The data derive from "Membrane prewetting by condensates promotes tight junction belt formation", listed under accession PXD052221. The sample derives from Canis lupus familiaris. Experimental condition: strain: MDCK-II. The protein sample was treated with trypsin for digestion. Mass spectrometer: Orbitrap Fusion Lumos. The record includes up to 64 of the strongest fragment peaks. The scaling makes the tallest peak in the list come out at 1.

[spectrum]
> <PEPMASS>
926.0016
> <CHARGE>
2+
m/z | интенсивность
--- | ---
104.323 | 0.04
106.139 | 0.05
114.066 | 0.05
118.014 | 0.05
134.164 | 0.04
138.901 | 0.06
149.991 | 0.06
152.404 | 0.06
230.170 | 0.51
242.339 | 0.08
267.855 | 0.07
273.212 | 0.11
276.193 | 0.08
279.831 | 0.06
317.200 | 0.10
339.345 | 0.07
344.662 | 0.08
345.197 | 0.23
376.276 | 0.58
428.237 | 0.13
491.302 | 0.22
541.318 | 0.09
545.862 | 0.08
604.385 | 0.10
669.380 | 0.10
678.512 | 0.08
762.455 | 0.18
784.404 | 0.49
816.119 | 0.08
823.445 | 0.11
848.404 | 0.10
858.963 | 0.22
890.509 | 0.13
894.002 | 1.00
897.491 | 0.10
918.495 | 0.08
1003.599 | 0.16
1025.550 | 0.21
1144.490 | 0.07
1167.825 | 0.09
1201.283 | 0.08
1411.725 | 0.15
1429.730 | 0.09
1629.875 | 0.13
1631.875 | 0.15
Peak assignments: y_1 = 376.276 | y_2 = 491.302 | y_3 = 604.385 | y_5 = 762.455 | y_6 = 890.509 | y_7 = 1003.599 | b_1 = 345.197 | b_5 = 848.404 | b_2-64 = 428.237 | b_3-64 = 541.318 | b_4-64 = 669.380 | b_5-64 = 784.404 | b_6-64 = 897.491 | b_7-64 = 1025.550 | b_11-64 = 1411.725 | a_1 = 317.200 | precursor-64(2+) = 894.002 | whole tag = 230.170
Putative peptide: [TMT6plex]-DM[Oxidation]LQDLQSALDK[TMT6plex] (secure)
Calculated mass: 1849.9861 Da | Backbone bonds with an ion: 7 of 11